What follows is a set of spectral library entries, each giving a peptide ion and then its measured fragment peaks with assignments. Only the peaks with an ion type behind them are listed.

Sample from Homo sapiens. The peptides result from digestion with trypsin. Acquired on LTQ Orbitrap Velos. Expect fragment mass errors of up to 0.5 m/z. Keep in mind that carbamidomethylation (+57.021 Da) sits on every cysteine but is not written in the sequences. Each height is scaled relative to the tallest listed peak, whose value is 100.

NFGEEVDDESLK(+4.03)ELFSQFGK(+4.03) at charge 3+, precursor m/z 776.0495
234.05; 3.7 <a2>,
262.06; 3.2 <b2>,
319.16; 1.5 <b3>,
570.28; 2.1 <y5>,
577.22; 1.6 <b5>,
646.46; 3.0 <y11 2+>,
659.40; 2.3 <b6-NH3>,
676.24; 2.5 <b6>,
738.02; 15.6 <y19 3+>,
825.71; 8.9 <y14 2+>,
830.43; 2.7 <y7>,
875.22; 13.2 <y15 2+>,
939.71; 19.7 <y16 2+>,
995.69; 2.4 <y17-H2O 2+>,
1004.22; 11.0 <y17 2+>,
1024.10; 8.2 <y18-H2O 2+>,
1032.76; 100.0 <y18 2+>,
1106.63; 2.7 <y19 2+>
ID confidence: 0.99